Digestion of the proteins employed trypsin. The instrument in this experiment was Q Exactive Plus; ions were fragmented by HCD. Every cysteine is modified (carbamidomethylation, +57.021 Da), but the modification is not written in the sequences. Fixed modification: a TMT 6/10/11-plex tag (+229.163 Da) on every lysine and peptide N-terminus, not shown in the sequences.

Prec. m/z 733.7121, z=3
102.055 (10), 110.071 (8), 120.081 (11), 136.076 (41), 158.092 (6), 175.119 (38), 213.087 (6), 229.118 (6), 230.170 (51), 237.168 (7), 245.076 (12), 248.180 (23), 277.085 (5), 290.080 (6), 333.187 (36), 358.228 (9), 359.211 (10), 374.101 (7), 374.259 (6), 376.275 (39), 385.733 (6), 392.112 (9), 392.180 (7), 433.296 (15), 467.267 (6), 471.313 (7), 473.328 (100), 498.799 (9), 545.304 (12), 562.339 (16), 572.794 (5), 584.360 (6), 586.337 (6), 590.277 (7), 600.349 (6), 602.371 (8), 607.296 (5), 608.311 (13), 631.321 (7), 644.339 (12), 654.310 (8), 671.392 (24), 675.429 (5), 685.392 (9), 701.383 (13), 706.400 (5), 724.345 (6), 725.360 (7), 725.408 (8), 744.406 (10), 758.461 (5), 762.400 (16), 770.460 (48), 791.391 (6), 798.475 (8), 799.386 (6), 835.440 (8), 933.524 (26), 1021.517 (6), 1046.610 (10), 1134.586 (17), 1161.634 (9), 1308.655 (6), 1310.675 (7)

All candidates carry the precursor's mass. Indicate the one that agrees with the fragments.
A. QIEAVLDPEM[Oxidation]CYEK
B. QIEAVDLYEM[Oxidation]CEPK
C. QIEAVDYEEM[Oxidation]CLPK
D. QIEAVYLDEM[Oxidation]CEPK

(D)
Matching the b and y ions to the spectrum gives 6 for A, 11 for B, 8 for C and 13 for D.

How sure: 99%
Marked peaks: 102.055 (Imm-E), 136.076 (Imm-Y), 229.118 (internal LD), 230.170 (tag ion), 237.168 (y2++), 245.076 (internal DE), 277.085 (internal EM[Oxidation]), 290.080 (internal CE), 358.228 (b1+), 374.101 (internal DEM[Oxidation]-H2O), 376.275 (y1+), 392.112 (internal DEM[Oxidation]), 392.180 (internal YLD), 471.313 (b2+), 473.328 (y2+), 584.360 (y3-H2O+), 600.349 (b3+), 602.371 (y3+), 671.392 (b4+), 762.400 (y4+), 770.460 (b5+), 933.524 (b6+), 1046.610 (b7+), 1161.634 (b8+)
Looks chimeric with: EFSLEIADGTR (2+, m/z 733.89): 175.119 (y1+), 333.187 (y3+), 706.400 (b4+), 835.440 (b5+), 1134.586 (b8+)